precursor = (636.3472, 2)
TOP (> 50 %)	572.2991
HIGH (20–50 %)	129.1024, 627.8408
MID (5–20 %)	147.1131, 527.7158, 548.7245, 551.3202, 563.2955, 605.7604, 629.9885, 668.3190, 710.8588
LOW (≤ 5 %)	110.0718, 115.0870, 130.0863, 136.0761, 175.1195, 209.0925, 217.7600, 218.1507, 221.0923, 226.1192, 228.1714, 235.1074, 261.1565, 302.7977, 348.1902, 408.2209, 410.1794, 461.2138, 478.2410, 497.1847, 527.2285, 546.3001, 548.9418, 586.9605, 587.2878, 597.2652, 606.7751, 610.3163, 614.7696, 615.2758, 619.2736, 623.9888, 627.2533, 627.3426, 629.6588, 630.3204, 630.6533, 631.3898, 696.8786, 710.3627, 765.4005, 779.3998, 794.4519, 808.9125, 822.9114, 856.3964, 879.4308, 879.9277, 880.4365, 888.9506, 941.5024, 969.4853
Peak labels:
129.1024: y_1-H2O
130.0863: y_1-NH3
136.0761: Imm-Y
147.1131: y_1
221.0923: b_2
461.2138: b_4-NH3
478.2410: b_4
546.3001: y_10-NH3++
563.2955: b_10++
627.3426: prec-H2O++
631.3898: y_6
794.4519: y_7
856.3964: b_8
969.4853: b_9
Peptide: YGTRYGASLRK
Probability: 99%
Alternative assignments: n/a
Formula: C56H90N18O16
Calculated mass: 1270.6782 Da
Intensity explained: 21%
Organism: Mus musculus
Precursor neutral mass: 1270.680 Da
Stretches of unproven order: Y1-G2, T3-R4, G6-S8

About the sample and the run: Taxon: Mus musculus. Recorded for this sample: strain: NRAS-mutated mouse melanoma cells; material: cultured melanoma cells; medium: HAM F-12 with 10% fetal bovine serum; extract: anti-ARAF immunoprecipitation, on-bead tryptic digest. The enzyme used for digestion was trypsin. Instrument: Q Exactive HF-X; fragmentation: HCD.